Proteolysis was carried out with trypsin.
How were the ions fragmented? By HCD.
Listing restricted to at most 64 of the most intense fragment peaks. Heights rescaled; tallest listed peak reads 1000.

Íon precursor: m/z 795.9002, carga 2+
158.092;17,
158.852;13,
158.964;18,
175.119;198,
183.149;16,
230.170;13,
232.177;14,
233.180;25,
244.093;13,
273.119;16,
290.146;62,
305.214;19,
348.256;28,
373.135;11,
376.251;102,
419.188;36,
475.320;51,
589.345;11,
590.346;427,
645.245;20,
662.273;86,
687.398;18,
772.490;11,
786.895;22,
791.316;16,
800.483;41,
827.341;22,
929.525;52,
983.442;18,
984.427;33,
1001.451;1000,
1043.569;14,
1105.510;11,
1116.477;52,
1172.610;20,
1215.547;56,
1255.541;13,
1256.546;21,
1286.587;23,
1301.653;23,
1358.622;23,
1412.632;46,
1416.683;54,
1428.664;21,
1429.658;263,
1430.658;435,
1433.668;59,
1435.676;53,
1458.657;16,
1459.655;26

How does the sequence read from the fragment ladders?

Since the precursor at m/z 795.9002 has charge 2+, its neutral mass is 1589.786 Da.

From a start of water plus a proton (19.018), the y ions read from the C-terminal end:
y1 175.119: +156.101 = R
y2 290.146: +115.027 = D
y3 419.188: +129.042 = E
y5 662.273: +243.085 = perhaps D + Q, or E + N, or G + W (order unknown)
y6 791.316: +129.043 = E
y8 1001.451: +210.135 = perhaps L/I + P (order unknown)
y9 1116.477: +115.026 = D
y10 1215.547: +99.070 = V
Intact peptide (MH+) less the final y ion: 375.25 = A with the terminal +304.21

b-ion series, N-terminus onward, starting at 1.007 (a proton):
b1 376.251: +375.244 = A with the terminal +304.21
b2 475.320: +99.069 = V
b3 590.346: +115.026 = D
b4 687.398: +97.052 = P
b5 800.483: +113.085 = L/I
b6 929.525: +129.042 = E
b7 1043.569: +114.044 = N
b8 1172.610: +129.041 = E
b9 1301.653: +129.043 = E
b10 1416.683: +115.030 = D
MH+ minus water minus the last b ion: 156.10 = R

We match the spectrum to [TMTpro]-AVDPIENEEDR, calculated mass 1589.786 Da. These steps cannot tell L from I.

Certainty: firm
Peaks accounted for: 158.092 -> y1-NH3; 175.119 -> y1; 244.093 -> int EN; 273.119 -> y2-NH3; 290.146 -> y2; 305.214 -> tag ion; 348.256 -> a1; 373.135 -> int ENE; 376.251 -> b1; 419.188 -> y3; 475.320 -> b2; 590.346 -> b3; 645.245 -> y5-NH3; 662.273 -> y5; 687.398 -> b4; 772.490 -> a5; 786.895 -> p-H2O²⁺; 791.316 -> y6; 800.483 -> b5; 929.525 -> b6; 983.442 -> y8-H2O; 984.427 -> y8-NH3; 1001.451 -> y8; 1043.569 -> b7; 1116.477 -> y9; 1172.610 -> b8; 1215.547 -> y10; 1301.653 -> b9; 1416.683 -> b10